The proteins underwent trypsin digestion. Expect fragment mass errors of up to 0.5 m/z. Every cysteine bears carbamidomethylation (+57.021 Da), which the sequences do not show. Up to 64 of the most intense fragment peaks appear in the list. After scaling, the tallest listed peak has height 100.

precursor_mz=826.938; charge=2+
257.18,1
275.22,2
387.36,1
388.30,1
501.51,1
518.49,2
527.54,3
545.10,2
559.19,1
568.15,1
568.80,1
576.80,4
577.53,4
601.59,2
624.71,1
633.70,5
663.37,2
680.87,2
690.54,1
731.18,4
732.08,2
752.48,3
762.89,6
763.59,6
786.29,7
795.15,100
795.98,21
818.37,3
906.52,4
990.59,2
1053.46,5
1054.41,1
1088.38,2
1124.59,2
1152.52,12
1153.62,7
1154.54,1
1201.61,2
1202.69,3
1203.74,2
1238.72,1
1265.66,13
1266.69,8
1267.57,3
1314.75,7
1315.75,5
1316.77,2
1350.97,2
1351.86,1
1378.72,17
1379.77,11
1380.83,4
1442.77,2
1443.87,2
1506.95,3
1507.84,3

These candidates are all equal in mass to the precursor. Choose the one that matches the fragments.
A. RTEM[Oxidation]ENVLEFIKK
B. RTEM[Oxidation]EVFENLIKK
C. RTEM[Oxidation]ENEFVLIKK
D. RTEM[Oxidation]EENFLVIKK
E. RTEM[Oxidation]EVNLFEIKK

C
b and y ions matched: 10 for A, 13 for B, 15 for C, 13 for D and 11 for E.

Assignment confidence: firm, 99%
Explained peaks: 1378.72 is b11 | 1265.66 is b10 | 1152.52 is b9 | 1379.77 is b11 iso1 | 1153.62 is b9 iso1 | 1053.46 is b8 | 576.80 is b9²⁺ | 906.52 is b7 | 1506.95 is b12 | 275.22 is y2 | 663.37 is b5 | 388.30 is y3 | 1054.41 is b8 iso1